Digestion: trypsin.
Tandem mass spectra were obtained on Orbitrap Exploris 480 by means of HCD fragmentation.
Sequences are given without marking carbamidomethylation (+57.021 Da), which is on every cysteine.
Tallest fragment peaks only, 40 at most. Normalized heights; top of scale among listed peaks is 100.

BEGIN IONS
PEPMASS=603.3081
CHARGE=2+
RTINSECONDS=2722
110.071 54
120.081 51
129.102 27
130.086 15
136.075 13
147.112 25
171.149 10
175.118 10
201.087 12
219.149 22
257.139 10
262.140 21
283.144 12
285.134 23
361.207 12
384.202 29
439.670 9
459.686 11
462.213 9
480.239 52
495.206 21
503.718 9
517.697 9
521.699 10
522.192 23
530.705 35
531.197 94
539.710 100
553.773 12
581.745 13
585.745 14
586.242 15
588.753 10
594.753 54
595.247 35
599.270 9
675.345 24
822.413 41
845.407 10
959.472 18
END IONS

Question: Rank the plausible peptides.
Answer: {"VFHFWQVDK": "very high, 99%"}

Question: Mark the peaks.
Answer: 110.071 imm H; 480.239 y7^2+; 120.081 imm F; 822.413 y6; 384.202 b3; 129.102 y1-18; 147.112 y1; 675.345 y5; 285.134 internal FH; 219.149 a2; 262.140 y2; 959.472 y7; 130.086 y1-17; 553.773 y8^2+; 361.207 y3; 257.139 internal FH-28; 845.407 b6; 462.213 internal FWQ; 599.270 internal HFWQ

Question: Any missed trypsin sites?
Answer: None were missed.

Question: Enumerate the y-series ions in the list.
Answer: y1, y2, y3, y5, y6, y7 and y8.